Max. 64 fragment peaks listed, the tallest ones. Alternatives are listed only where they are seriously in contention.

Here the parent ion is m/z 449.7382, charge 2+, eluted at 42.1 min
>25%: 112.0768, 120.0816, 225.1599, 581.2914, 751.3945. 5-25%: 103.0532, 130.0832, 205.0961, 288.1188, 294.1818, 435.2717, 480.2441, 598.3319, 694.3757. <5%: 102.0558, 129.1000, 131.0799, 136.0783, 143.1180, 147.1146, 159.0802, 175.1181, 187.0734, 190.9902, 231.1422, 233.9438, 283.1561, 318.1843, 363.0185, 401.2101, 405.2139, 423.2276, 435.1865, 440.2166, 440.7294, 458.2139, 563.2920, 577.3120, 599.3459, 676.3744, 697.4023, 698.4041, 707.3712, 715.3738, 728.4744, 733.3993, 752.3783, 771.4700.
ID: FGLTGEFK
Confidence: near certain
Elemental formula: C43H63N9O12 | Monoisotopic mass: 897.4596 Da | Precursor error: +2.5 ppm | Bonds covered: 7 of 7 | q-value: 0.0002 | Measured neutral mass: 897.462 Da | Order not fixed by the main ion series: none
Identified fragments:
102.0558: imm(E)
120.0816: imm(F)
147.1146: y1
205.0961: b2
288.1188: internal TGE
294.1818: y2
318.1843: b3
405.2139: y3-H2O
423.2276: y3
435.1865: internal TGEF
440.7294: precursor-H2O++
480.2441: y4
563.2920: y5-H2O
581.2914: y5
676.3744: y6-H2O
694.3757: y6
733.3993: y7-H2O
751.3945: y7

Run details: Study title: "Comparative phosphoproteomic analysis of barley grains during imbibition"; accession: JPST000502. Embryos from imbibed half-grains were extracted in 8 M urea, digested with Lys-C and trypsin, and SDB-XC desalted. Phosphopeptides were enriched by HAMMOC titania tips and analysed by LC-MS/MS on a TripleTOF 5600. Experimental condition: organism: Hordeum vulgare; strain: Golden Promise; material: embryo; extract: phosphopeptide enrichment (HAMMOC, titania). Digested with trypsin. The measurements were made on TripleTOF 5600.